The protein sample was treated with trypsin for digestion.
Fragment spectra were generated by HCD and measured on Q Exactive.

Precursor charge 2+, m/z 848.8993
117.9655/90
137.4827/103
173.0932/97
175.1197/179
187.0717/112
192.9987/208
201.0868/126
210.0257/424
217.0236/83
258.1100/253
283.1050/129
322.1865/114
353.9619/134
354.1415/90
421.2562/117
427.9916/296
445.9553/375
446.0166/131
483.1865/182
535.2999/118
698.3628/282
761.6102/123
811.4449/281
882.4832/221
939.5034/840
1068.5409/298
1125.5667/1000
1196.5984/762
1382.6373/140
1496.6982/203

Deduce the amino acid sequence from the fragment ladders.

The precursor ion at m/z 848.8993 carries charge 2+, so its neutral mass is 1695.784 Da.

y ions: C-terminus first, starting mass water plus a proton (19.018):
y1 175.1197: +156.1019 = R
y2 322.1865: +147.0668 = F
y3 421.2562: +99.0697 = V
y4 535.2999: +114.0437 = N
y5 698.3628: +163.0629 = Y
y6 811.4449: +113.0821 = L/I
y7 882.4832: +71.0383 = A
y8 939.5034: +57.0202 = G
y9 1068.5409: +129.0375 = E
y10 1125.5667: +57.0258 = G
y11 1196.5984: +71.0317 = A
y? 1496.6982: +300.0998 = a stretch that the mass alone does not identify
The gap from the last y ion to the whole peptide (MH+) is 200.09, which corresponds to a gap consistent with A + E

b ladder as read from the N-terminus, with a proton (1.007) as the base:
b2 201.0868: +200.0795 = a gap consistent with A + E
b3 258.1100: +57.0232 = G

Between the cleavages of b 258.1100 and y 1196.5984, by the precursor mass: 243.09 = a gap consistent with D + Q, or E + N, or G + W

These steps get as far as [200.0795 Da]G[243.09 Da]AGEGALYNVFR, leaving the gaps open. Each L may be isoleucine.

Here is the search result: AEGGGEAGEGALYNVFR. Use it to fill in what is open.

200.0795 = AE (calculated 200.080)
243.09 = GGE (calculated 243.086)
Peptide mass: 1695.785 Da (calculated).

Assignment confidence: confident, 99%
Peak assignments: 173.0932 a2; 175.1197 y1; 187.0717 int. EG; 201.0868 b2; 258.1100 b3; 322.1865 y2; 354.1415 b5-H2O; 421.2562 y3; 483.1865 b6-H2O; 535.2999 y4; 698.3628 y5; 811.4449 y6; 882.4832 y7; 939.5034 y8; 1068.5409 y9; 1125.5667 y10; 1196.5984 y11; 1496.6982 y15